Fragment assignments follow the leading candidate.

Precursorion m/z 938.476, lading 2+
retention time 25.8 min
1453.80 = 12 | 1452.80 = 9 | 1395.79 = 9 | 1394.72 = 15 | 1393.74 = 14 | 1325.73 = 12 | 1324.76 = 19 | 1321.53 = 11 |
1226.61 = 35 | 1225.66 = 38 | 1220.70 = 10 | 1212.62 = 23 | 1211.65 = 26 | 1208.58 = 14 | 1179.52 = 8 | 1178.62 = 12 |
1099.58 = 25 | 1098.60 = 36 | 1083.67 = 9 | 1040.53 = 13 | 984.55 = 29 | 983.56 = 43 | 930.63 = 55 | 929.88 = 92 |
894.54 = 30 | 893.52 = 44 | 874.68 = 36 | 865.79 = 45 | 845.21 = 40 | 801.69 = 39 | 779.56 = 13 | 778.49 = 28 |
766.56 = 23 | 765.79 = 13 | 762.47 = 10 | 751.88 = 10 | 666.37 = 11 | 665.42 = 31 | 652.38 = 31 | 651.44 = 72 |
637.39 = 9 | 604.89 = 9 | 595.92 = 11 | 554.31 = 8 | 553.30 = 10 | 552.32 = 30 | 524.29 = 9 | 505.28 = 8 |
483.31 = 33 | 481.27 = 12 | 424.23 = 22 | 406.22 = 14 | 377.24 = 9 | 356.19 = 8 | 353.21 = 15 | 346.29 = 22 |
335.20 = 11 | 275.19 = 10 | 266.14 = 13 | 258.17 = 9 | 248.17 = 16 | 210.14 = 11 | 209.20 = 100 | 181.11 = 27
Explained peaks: 209.20: b2 | 929.88: parent-18^2+ | 651.44: y6 | 893.52: b10 | 983.56: y9 | 801.69: b17^2+ | 1225.66: b13 | 1098.60: y10 | 1226.61: b13 isotope | 483.31: y4 | 652.38: y6 isotope | 665.42: b8 | 894.54: b10 isotope | 552.32: b7 | 984.55: y9 isotope | 778.49: b9 | 181.11: a2 | 1211.65: y11 | 1099.58: y10 isotope | 1212.62: y11 isotope | 424.23: b5 | 346.29: y3 | 1324.76: y12 | 248.17: b3-18 | 1394.72: b15 isotope | 353.21: b4 | 1208.58: b13-17 | 406.22: b5-18 | 1393.74: b15 | 1040.53: b11 | 266.14: b3 | 1325.73: y12 isotope | 481.27: b6 | 666.37: b8 isotope | 335.20: b4-18 | 553.30: b7 isotope | 762.47: y7-17 or y15^2+ | 275.19: y2 | 1395.79: y13 | 1452.80: y14 | 637.39: a8 | 258.17: y2-17 | 524.29: a7
Putative peptide: HAGSAGALLDFGQPAHAQK
Confidence in the match: 99%
Modified residues: none
Theoretical neutral mass: 1874.9387 Da
Bond coverage: 14 of 18
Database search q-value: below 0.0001
Protein's organism: Mus musculus
Precursor neutral mass: 1874.937 Da
Residues the ladder does not order: H1-A2, G12-Q13, P14-A15, Q18-K19

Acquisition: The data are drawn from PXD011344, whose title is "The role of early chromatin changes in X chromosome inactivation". The biological source of the sample is Mus musculus. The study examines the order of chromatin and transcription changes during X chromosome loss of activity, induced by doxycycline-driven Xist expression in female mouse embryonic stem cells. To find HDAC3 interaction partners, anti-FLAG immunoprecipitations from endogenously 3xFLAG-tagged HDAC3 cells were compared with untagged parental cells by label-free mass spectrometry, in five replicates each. Nuclear extracts, anti-FLAG M2 magnetic bead IP, on-bead trypsin/LysC digestion, C18 StageTip desalting; nano-LC on 50 cm C18 column, 100 min gradient, Orbitrap Fusion with HCD fragmentation and ion trap MS2; label-free quantification. The sample: strain: TX1072 female embryonic stem cell line or derived clone; material: embryonic stem cell nuclear extract; extract: anti-FLAG immunoprecipitation, on-bead digest. Proteolytic enzyme: trypsin. Peptides were fragmented with HCD and the spectra were recorded on Orbitrap Fusion. Fragment masses are of low resolution, good to about 0.5 m/z.